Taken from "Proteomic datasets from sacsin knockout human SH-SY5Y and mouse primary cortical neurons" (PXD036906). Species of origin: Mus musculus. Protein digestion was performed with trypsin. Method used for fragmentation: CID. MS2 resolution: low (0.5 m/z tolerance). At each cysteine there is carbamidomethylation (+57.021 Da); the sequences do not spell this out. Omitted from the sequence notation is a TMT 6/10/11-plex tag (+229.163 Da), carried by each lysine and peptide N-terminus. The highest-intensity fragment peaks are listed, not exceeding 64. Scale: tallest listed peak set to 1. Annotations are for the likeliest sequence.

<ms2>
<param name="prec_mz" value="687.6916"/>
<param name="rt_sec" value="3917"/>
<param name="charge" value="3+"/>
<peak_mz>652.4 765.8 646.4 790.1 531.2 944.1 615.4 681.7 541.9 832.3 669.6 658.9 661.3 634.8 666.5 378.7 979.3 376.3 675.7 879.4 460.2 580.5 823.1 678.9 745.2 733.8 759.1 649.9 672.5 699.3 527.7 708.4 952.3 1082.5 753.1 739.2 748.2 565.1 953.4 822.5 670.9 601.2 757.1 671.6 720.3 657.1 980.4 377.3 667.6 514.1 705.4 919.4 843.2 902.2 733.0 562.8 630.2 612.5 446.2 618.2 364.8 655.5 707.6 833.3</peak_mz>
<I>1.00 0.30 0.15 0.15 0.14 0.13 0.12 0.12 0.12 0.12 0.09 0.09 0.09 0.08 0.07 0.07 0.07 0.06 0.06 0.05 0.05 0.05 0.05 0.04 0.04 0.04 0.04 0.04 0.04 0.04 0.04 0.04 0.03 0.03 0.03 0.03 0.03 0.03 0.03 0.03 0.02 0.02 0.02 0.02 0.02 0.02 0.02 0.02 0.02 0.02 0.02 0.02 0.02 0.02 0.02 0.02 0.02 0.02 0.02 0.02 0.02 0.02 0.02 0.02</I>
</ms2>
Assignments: 531.2 (y(4)), 745.2 (y(6) +VD), 832.3 (y(7) +S), 979.3 (y(8) +F), 378.7 (b(4) 2+), 460.2 (b(5) 2+ +Y), 1082.5 (b(6) +Y), 541.9 (b(6) 2+), 615.4 (b(7) 2+ +F), 658.9 (b(8) 2+ +S), 708.4 (b(9) 2+ +V), 765.8 (b(10) 2+ +D), 879.4 (b(12) 2+ +NL), 944.1 (b(13) 2+ +E), 681.7 (precursor-H2O 3+), 833.3 (y(7) M+1), 980.4 (y(8) M+1)
Best match: RQIEYYFSVDNLER [99%]
Modifications: only the fixed ones | Formula: C90[13C]4H142N23[15N]O28 | Monoisotopic mass: 2060.0530 Da | Precursor mass error: -0.0 ppm | Explained intensity: 36% | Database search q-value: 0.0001 | Protein match: La-related protein 1 (Larp1, Q6ZQ58) | Precursor neutral mass: 2060.053 Da | Order not shown by the fragments: R1-E4, N11-L12